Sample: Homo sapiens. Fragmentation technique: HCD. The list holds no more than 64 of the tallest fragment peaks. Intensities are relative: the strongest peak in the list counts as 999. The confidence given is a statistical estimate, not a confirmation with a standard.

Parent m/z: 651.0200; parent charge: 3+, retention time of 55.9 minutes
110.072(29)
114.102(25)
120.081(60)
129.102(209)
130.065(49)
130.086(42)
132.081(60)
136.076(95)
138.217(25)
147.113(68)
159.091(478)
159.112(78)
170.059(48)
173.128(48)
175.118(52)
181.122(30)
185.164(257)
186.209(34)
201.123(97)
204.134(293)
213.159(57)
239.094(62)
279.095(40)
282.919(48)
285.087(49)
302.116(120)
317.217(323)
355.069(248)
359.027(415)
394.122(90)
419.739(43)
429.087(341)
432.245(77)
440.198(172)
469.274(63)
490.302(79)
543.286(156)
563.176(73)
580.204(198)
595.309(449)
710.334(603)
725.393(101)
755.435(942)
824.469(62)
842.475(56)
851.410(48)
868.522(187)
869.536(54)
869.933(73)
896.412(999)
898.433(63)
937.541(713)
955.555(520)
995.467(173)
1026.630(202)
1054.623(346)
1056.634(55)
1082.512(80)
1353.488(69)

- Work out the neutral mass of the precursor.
  1950.038 Da, which is the difference m/z − 1.00728 multiplied by 3.

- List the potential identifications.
  1. LAKKSLDISVWDYDIGK [0.99]

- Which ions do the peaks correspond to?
  129.102: y1-H2O
130.086: y1-NH3
136.076: Imm-Y
147.113: y1
159.091: Imm-W
159.112: y3++
204.134: y2
317.217: y3
394.122: int. DYD
432.245: y4
440.198: y7-NH3++
580.204: int. WDYD
595.309: y5
710.334: y6
869.536: b8
896.412: y7
1082.512: y9

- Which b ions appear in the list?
  b8.

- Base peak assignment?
  m/z 896.412 represents y7, namely the last 7 residues (WDYDIGK), charge 1+.

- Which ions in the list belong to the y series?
  y1, y2, y3, y4, y5, y6, y7 and y9.

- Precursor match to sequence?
  The calculated value is m/z 651.0227, and the resulting error is -4.1 ppm.